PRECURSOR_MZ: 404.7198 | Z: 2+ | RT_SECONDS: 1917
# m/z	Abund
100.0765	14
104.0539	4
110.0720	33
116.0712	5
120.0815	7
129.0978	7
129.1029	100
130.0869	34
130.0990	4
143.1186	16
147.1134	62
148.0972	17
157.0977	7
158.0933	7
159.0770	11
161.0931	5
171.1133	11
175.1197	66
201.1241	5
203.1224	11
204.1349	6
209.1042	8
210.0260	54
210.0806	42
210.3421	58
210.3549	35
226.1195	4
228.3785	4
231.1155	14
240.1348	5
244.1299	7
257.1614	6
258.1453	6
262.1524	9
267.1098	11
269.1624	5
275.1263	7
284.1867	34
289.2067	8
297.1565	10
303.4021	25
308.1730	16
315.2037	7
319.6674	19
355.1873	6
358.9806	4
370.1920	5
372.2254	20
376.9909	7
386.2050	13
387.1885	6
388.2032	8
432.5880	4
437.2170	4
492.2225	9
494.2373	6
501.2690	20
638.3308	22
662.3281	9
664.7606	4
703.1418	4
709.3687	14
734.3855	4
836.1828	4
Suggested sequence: VAHEGPAK
Chance of being right: 0.99
Competing matches: none found
Modified residues: none
Monoisotopic mass: 807.4239 Da
Backbone bonds with an ion: 6 of 7
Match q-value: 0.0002
Species: Drosophila melanogaster
What each peak is: 110.0720 H immonium; 129.1029 y1-H2O+; 130.0869 y1-NH3+; 143.1186 a2+; 147.1134 y1+; 171.1133 b2+; 201.1241 y2-NH3+; 226.1195 int(GPA); 308.1730 b3+; 315.2037 y3+; 319.6674 y6++; 355.1873 y7++; 372.2254 y4+; 437.2170 b4+; 494.2373 b5+; 501.2690 y5+; 638.3308 y6+; 662.3281 b7+; 709.3687 y7+

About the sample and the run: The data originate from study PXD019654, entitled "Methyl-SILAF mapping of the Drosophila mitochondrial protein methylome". The sample was obtained from Drosophila melanogaster. Proteins were proteolysed with trypsin. Peptide fragmentation: HCD.